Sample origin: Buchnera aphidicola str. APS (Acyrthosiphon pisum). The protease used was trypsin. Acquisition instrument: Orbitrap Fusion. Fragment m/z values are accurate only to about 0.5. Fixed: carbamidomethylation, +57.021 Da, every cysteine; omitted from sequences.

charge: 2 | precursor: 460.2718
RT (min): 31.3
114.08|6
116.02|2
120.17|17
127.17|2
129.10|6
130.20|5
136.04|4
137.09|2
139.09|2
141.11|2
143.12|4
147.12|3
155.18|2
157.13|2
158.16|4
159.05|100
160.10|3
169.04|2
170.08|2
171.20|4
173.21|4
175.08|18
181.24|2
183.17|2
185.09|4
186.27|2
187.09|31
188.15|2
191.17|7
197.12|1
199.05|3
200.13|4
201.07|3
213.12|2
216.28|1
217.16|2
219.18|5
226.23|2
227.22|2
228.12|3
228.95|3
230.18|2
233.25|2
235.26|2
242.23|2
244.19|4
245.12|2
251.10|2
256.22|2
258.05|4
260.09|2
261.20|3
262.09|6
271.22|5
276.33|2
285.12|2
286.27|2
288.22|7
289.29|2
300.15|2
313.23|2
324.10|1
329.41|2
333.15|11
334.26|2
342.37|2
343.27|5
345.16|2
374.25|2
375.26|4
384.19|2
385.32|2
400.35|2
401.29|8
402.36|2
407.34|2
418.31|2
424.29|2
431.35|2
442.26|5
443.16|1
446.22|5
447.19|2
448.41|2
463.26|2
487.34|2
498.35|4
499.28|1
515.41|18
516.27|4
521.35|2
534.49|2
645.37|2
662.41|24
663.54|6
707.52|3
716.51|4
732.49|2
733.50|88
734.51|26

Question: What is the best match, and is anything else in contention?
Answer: SVAFNIIR [very high]

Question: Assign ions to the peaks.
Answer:
- 120.17: immonium F
- 157.13: y1-H2O
- 159.05: a2
- 169.04: b2-H2O
- 175.08: y1
- 187.09: b2
- 271.22: y2-NH3
- 288.22: y2
- 401.29: y3
- 402.36: y3 iso1
- 498.35: y4-NH3
- 499.28: y4-NH3 iso1
- 515.41: y4
- 516.27: y4 iso1
- 662.41: y5
- 663.54: y5 iso1
- 733.50: y6
- 734.51: y6 iso1

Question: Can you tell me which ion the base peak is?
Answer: The peak at m/z 159.05 comes from a2, that is, the first 2 residues (SV), charge 1+, minus CO.

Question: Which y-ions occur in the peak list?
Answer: y1, y2, y3, y4, y5 and y6.

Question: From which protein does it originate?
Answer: Shikimate kinase (aroK, P57605), residues 161 to 168.